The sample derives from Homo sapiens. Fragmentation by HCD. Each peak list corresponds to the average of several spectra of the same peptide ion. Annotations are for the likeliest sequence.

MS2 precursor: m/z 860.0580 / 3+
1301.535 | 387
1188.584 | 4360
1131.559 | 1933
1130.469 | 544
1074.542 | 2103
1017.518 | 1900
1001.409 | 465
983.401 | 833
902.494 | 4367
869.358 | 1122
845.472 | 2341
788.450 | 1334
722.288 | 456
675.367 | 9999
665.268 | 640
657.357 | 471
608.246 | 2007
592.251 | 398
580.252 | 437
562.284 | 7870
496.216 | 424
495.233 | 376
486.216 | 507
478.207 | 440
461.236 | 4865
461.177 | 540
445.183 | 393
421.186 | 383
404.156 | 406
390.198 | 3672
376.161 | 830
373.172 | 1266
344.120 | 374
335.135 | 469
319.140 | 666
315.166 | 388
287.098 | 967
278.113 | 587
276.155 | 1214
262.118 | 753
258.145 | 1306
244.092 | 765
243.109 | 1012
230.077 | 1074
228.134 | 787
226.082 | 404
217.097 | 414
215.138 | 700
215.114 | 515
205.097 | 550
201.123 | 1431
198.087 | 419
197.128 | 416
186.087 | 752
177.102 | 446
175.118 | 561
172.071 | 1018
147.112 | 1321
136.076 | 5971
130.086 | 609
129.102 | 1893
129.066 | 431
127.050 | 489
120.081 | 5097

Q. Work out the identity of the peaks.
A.
675.37,y6
562.28,y5
136.08,Imm-Y
120.08,Imm-F
461.24,y4
902.49,y9
1188.58,y13
390.20,y3
845.47,y8
1074.54,y11
608.25,b7-H2O
1131.56,y12
1017.52,y10
129.10,y1-H2O
788.45,y7
147.11,y1
258.15,y2-H2O
373.17,y3-NH3
276.16,y2
869.36,b10-H2O
230.08,internal GGD
172.07,internal GGG
243.11,internal GGGA
287.10,internal GGGD
983.40,b12-H2O
228.13,internal GGI
244.09,internal NE
262.12,internal GFG
186.09,internal AN
215.14,internal LT
319.14,internal GFGG
665.27,b8-H2O
130.09,y1-NH3
278.11,b3
205.10,internal GF
1130.47,b13-H2O
461.18,b6-H2O
657.36,y6-H2O
335.14,b4
1001.41,b12
722.29,b9-H2O
177.10,internal GF-CO
129.07,internal GA
197.13,internal LT-H2O
404.16,b5-H2O
226.08,internal NE-H2O
1301.54,b16-H2O

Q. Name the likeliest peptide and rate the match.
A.
1. GGYGSGFGGFGGFGGGAGGGDGGILTANEK [near certain, 99%]

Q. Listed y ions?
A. y1, y2, y3, y4, y5, y6, y7, y8, y9, y10, y11, y12 and y13.

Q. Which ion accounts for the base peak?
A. The annotation at m/z 675.367 is y6, which stands for the last 6 residues (LTANEK), charge 1+.